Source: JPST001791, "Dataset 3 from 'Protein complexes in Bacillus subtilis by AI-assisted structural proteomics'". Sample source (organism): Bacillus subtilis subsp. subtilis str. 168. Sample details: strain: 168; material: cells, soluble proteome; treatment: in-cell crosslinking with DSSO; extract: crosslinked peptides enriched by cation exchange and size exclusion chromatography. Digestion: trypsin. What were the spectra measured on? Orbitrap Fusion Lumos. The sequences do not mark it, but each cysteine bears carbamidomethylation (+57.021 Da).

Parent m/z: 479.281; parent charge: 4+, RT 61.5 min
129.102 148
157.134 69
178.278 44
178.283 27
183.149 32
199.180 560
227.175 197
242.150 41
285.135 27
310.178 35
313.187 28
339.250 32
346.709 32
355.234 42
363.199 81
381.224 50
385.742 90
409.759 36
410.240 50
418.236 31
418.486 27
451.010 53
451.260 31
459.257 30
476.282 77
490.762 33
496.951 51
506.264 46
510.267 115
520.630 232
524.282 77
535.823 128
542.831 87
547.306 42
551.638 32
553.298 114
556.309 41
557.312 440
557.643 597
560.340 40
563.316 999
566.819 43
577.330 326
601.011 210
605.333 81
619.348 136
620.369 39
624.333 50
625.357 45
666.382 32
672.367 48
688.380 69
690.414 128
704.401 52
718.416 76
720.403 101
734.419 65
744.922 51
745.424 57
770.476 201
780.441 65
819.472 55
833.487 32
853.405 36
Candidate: IIQALKDQADKITLTSR - 99%
Chemical formula: C83H148N24O27
Calculated monoisotopic mass: 1913.0946 Da
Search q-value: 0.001
Source protein: Ornithine aminotransferase (rocD, P38021)
Position in protein: 64-80
Precursor neutral mass: 1913.095 Da
Interpreted peaks:
| m/z | ion |
|---|---|
| 199.180 | a(2) |
| 227.175 | b(2) |
| 242.150 | int(IQ) |
| 313.187 | int(IQA) |
| 355.234 | b(3) |
| 363.199 | y(3) |
| 409.759 | y(7)^2 |
| 451.010 | y(16)^4 |
| 451.260 | y(16)^4 13C |
| 459.257 | y(12)^3 |
| 476.282 | y(4) |
| 496.951 | y(13)^3 |
| 520.630 | y(14)^3 |
| 563.316 | y(15)^3 |
| 566.819 | y(10)^2 |
| 577.330 | y(5) |
| 601.011 | y(16)^3 |
| 624.333 | y(11)^2 |
| 688.380 | y(12)^2 |
| 690.414 | y(6) |
| 744.922 | y(13)^2 |
| 745.424 | y(13)^2 13C |
| 780.441 | y(14)^2 |